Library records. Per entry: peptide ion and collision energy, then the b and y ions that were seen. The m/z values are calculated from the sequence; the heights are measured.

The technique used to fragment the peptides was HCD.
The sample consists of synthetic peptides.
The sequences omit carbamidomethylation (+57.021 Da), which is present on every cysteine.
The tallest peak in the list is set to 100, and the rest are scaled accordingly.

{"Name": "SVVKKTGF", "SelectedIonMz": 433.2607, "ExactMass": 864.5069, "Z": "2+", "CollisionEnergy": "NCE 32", "mz": [166.086, 187.108, 223.108, 290.676, 324.155, 340.211, 389.745, 452.250, 542.366, 580.345, 643.414, 679.414], "ab": [27, 68, 11, 2, 6, 42, 15, 64, 5, 80, 5, 100], "ann": ["y1", "b2", "y2", "y5^2+", "y3", "y6^2+", "y7^2+", "y4", "b5", "y5", "b6", "y6"]}

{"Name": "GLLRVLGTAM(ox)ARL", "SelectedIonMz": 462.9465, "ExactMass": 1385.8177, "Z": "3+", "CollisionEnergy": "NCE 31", "mz": [132.102, 171.113, 220.653, 253.641, 270.187, 288.203, 289.160, 326.729, 339.684, 359.240, 368.195, 440.298, 506.276, 539.366, 552.321, 577.313, 608.863, 652.450, 678.360, 709.472, 735.382, 810.520, 848.466, 881.557], "ab": [10, 25, 10, 4, 5, 6, 17, 3, 2, 40, 2, 35, 72, 47, 22, 31, 100, 25, 12, 40, 33, 16, 5, 6], "ann": ["y1", "b2", "b4^2+", "y4^2+", "b5^2+", "y2", "y5^2+", "b6^2+", "y6^2+", "y3", "y7^2+", "b4", "y4", "b5", "y10^2+", "y5", "y11^2+", "b6", "y6", "b7", "y7", "b8", "y8", "b9"]}

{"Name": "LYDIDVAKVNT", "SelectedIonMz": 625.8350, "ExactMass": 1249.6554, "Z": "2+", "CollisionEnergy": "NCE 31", "mz": [120.066, 234.108, 277.155, 333.177, 392.182, 461.272, 505.266, 532.309, 620.293, 631.377, 719.361, 746.404, 790.398, 859.488, 918.493, 974.515, 1017.562, 1137.579], "ab": [8, 9, 39, 4, 100, 32, 2, 35, 6, 20, 2, 40, 1, 15, 1, 38, 4, 6], "ann": ["y1", "y2", "b2", "y3", "b3", "y4", "b4", "y5", "b5", "y6", "b6", "y7", "b7", "y8", "b8", "y9", "b9", "y10"]}

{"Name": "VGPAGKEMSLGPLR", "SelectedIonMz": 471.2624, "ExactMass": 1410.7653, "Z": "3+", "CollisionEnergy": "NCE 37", "mz": [157.097, 175.119, 193.132, 221.642, 254.150, 288.203, 385.256, 442.277, 515.789, 544.300, 555.361, 579.819, 619.334, 628.345, 639.346, 642.393, 656.856, 773.434, 857.419, 902.476, 1030.571, 1087.593, 1158.630], "ab": [11, 32, 10, 3, 3, 9, 26, 100, 10, 9, 35, 16, 1, 7, 4, 51, 14, 42, 3, 58, 7, 18, 15], "ann": ["b2", "y1", "y3^2+", "y4^2+", "b3", "y2", "y3", "y4", "y9^2+", "y10^2+", "y5", "y11^2+", "b13^2+", "y12^2+", "b7", "y6", "y13^2+", "y7", "b9", "y8", "y9", "y10", "y11"]}

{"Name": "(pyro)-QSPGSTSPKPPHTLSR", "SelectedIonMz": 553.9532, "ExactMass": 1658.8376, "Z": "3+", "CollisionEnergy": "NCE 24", "mz": [296.124, 353.146, 404.227, 440.178, 468.275, 476.283, 516.801, 560.317, 592.788, 610.841, 613.342, 654.357, 682.868, 731.394, 807.447], "ab": [4, 17, 50, 17, 8, 21, 75, 100, 12, 79, 4, 21, 42, 8, 21], "ann": ["b3", "b4", "y7^2+", "b5", "y8^2+", "y4", "y9^2+", "y10^2+", "b12^2+", "y11^2+", "y5", "y12^2+", "y13^2+", "y14^2+", "y7"]}

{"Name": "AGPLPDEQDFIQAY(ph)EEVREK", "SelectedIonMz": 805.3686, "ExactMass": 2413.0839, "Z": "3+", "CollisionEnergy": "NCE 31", "mz": [129.066, 147.113, 226.119, 339.203, 432.257, 531.325, 552.242, 746.348, 789.410, 923.411, 932.412, 1032.440, 1038.452, 1094.994, 1103.477, 1231.535, 1344.620, 1491.688], "ab": [3, 2, 57, 3, 7, 3, 7, 3, 8, 6, 7, 11, 100, 3, 20, 9, 6, 7], "ann": ["b2", "y1", "b3", "b4", "y3", "y4", "y8^2+", "y11^2+", "y6", "b9", "y14^2+", "y7", "y16^2+", "y17^2+", "y8", "y9", "y10", "y11"]}

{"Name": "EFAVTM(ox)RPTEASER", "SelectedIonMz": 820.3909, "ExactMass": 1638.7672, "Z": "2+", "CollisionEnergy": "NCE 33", "mz": [175.119, 277.118, 304.162, 348.155, 391.194, 447.224, 462.231, 473.241, 548.271, 591.273, 755.870, 789.374, 851.408, 1178.551, 1465.663], "ab": [100, 32, 8, 62, 6, 14, 71, 13, 4, 11, 28, 82, 10, 15, 22], "ann": ["y1", "b2", "y2", "b3", "y3", "b4", "y4", "y8^2+", "b5", "y5", "y13^2+", "y7", "b7", "b10", "b13"]}

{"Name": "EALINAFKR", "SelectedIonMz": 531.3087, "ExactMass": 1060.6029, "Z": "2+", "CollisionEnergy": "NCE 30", "mz": [175.119, 201.087, 314.171, 374.727, 427.255, 431.269, 635.362, 748.446, 861.531], "ab": [7, 28, 20, 4, 3, 2, 100, 46, 13], "ann": ["y1", "b2", "b3", "y6^2+", "b4", "y7^2+", "y5", "y6", "y7"]}

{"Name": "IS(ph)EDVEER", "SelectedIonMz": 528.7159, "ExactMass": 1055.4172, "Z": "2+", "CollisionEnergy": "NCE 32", "mz": [175.119, 266.640, 281.090, 304.162, 433.204, 532.273, 647.299, 776.342, 943.340], "ab": [40, 2, 13, 69, 59, 100, 89, 53, 35], "ann": ["y1", "y4^2+", "b2", "y2", "y3", "y4", "y5", "y6", "y7"]}

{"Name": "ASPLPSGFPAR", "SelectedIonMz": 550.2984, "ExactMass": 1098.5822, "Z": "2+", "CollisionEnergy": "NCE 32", "mz": [159.076, 175.119, 256.129, 343.209, 366.195, 369.213, 422.737, 471.264, 547.299, 634.331, 731.383, 844.468, 941.520], "ab": [2, 2, 6, 2, 40, 4, 2, 4, 5, 8, 100, 4, 7], "ann": ["b2", "y1", "b3", "y3", "y7^2+", "b4", "y8^2+", "y9^2+", "y5", "y6", "y7", "y8", "y9"]}